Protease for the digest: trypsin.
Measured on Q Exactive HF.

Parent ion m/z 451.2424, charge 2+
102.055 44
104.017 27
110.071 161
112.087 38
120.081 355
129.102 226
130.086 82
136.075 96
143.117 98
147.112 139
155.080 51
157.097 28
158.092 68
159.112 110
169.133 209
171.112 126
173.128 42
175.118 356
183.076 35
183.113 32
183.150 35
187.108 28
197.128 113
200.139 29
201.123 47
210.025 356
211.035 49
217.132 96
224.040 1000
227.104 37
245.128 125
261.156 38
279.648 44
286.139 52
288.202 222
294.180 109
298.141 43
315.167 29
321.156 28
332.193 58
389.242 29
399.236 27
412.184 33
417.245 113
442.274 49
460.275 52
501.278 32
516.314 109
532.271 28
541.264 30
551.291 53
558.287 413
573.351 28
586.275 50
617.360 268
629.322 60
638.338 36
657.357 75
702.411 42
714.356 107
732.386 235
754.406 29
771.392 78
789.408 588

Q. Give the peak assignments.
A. [(102.055, "imm. E"), (120.081, "imm. F"), (129.102, "y1-H2O"), (130.086, "y1-NH3"), (147.112, "y1"), (217.132, "a2"), (245.128, "b2"), (261.156, "y2"), (279.648, "y5++"), (294.180, "internal PVP"), (298.141, "internal PEA"), (315.167, "y3-NH3"), (332.193, "y3"), (412.184, "internal PEAN"), (541.264, "y5-NH3"), (558.287, "y5"), (657.357, "y6"), (754.406, "y7")]

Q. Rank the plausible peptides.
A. FPVPEANK
Probability: 99%

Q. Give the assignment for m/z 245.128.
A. m/z 245.128 is assigned as b2, that is, the first 2 residues (FP), charge 1+.

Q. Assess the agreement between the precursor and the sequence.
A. Since the calculated m/z is 451.2425, the error works out to -0.3 ppm.